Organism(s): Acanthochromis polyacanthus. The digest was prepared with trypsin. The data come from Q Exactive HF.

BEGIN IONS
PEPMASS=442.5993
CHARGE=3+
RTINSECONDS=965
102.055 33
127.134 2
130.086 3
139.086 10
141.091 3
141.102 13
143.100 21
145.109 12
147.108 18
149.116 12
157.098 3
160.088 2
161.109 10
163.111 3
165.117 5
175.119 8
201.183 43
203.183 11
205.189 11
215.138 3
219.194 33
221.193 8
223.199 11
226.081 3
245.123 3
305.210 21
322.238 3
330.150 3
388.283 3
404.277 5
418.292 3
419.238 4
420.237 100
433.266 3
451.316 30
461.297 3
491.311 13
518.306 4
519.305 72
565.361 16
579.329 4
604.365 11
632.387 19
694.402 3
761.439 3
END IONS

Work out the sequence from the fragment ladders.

The precursor has m/z 442.5993 and charge 3+, which gives a neutral mass of 1324.776 Da.

y ladder, read from the C-terminal end, beginning with water plus a proton (19.018):
y1 451.316: +432.298 = K(+304.21)
y(n) 565.361: +114.045 = maybe N, or G + G
y(n) 694.402: +129.041 = E
From: last y ion; to: whole peptide (MH+); difference: 631.38 = a gap, left open

The b series is read from the N-terminus and starts from a proton (1.007):
b1 420.237: +419.230 = D with the terminal +304.21
b3 632.387: +212.150 = possibly L/I + V
b4 761.439: +129.052 = E
The gap from the last b ion to the whole peptide (MH+, less water) is 546.33, which corresponds to possibly K(+304.21) + N

That gives [iTRAQ8plex]-D<gap 212.150>E<gap 114.045>K[iTRAQ8plex]; these steps do not settle the rest.

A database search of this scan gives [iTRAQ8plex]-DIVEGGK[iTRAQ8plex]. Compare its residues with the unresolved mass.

IV accounts for the 212.150 gap (calc. 212.152).
GG accounts for the 114.045 gap (calc. 114.043).
Peptide mass: 1324.781 Da (calculated).

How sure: very likely
Competing matches: [iTRAQ8plex]-DVIEGGK[iTRAQ8plex] (long shot)
Assignments, taking the likeliest candidate:
mz,ion
102.055,E immonium
305.210,whole tag
420.237,b1+
451.316,y1+
491.311,y2-NH3+
565.361,y3+
632.387,b3+
694.402,y4+
761.439,b4+